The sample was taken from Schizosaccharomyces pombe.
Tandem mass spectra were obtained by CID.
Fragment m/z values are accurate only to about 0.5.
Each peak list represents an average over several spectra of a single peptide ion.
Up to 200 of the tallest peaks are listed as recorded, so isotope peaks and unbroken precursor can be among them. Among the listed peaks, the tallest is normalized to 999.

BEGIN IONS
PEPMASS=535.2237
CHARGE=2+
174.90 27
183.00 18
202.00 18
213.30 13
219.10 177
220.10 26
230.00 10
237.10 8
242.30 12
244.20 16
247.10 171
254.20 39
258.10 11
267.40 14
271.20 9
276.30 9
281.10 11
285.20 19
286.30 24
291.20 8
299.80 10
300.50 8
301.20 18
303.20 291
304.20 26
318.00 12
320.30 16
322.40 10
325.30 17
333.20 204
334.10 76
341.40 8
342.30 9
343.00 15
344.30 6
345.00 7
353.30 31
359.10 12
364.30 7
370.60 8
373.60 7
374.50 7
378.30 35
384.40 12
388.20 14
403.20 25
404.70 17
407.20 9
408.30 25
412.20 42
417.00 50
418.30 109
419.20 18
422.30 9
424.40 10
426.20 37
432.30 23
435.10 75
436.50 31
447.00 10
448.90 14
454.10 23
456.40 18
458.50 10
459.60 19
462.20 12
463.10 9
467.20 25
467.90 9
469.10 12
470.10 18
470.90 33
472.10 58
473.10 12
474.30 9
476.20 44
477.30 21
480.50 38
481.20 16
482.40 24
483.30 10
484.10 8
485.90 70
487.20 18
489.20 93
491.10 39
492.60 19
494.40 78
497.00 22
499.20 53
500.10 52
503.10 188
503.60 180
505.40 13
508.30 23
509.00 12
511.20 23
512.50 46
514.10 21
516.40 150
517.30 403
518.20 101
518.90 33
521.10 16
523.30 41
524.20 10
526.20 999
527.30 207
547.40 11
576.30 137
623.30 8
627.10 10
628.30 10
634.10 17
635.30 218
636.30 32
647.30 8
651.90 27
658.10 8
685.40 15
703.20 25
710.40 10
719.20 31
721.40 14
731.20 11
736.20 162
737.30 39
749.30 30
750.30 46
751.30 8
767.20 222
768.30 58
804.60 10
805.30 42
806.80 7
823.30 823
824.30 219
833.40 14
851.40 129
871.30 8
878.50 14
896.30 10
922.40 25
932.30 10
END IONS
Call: M(ox)VSC(cam)SADQR
Probability correct: 0.99
Modified residues: oxidation on M1 and carbamidomethylation on C4
Molecular formula: C39H68N14O17S2
Backbone bonds with an ion: 7 of 8
Protein match: Nucleoporin seh1 (seh1, Q10099)
Location: 29-37
Stretches of unproven order: Q8-R9
What each peak is:
219.10	a2
247.10	b2
303.20	y2
412.20	y7(2+)
418.30	y3
419.20	y3 13C
476.20	b4-H2O
489.20	y4
526.20	prec-H2O(2+)
576.30	y5
736.20	y6
737.30	y6 13C
749.30	b7-H2O
767.20	b7
768.30	b7 13C
805.30	y7-H2O
823.30	y7
824.30	y7 13C
922.40	y8